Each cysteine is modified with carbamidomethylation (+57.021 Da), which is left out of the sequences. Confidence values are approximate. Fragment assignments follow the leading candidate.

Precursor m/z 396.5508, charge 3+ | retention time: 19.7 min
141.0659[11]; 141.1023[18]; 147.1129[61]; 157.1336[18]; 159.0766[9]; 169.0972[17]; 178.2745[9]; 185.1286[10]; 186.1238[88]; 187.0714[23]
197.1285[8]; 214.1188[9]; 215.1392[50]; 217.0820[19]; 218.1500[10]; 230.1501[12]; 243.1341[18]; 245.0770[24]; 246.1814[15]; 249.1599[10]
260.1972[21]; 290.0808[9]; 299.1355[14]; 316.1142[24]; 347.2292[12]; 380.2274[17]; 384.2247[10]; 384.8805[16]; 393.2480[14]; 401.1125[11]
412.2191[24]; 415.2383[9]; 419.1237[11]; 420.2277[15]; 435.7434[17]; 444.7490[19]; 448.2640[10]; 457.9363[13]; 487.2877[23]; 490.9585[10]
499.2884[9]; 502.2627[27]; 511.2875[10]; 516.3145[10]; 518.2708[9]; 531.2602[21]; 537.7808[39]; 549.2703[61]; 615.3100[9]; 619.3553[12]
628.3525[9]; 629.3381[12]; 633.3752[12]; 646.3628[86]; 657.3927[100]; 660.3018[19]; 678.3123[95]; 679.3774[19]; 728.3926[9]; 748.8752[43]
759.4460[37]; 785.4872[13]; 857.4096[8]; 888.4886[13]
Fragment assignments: 147.11 (y1); 218.15 (y2); 646.36 (y6); 759.45 (y7); 380.23 (y7++); 888.49 (y8); 444.75 (y8++); 502.26 (y9++); 537.78 (y10++); 185.13 (b2); 628.35 (y6-H2O); 629.34 (y6-NH3); 435.74 (y8-H2O++); 157.13 (a2); 316.11 (ADE internal)
Proposed peptides:
#1 IADELGNRTAK	99%
PTMs: none
Mass error: -0.0 ppm
Matched intensity: 28%
Cleavages seen: 7 of 10
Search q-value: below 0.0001
Observed mass: 1186.631 Da
Stretches of unproven order: G6-T9

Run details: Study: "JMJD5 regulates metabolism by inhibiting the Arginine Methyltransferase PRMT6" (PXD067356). Species listed for the study: Homo sapiens and Mus musculus. Sample details: genotype: JMJD5 catalytically dead mutant. Digest: trypsin. Instrument = Orbitrap Fusion Lumos; fragmentation = HCD.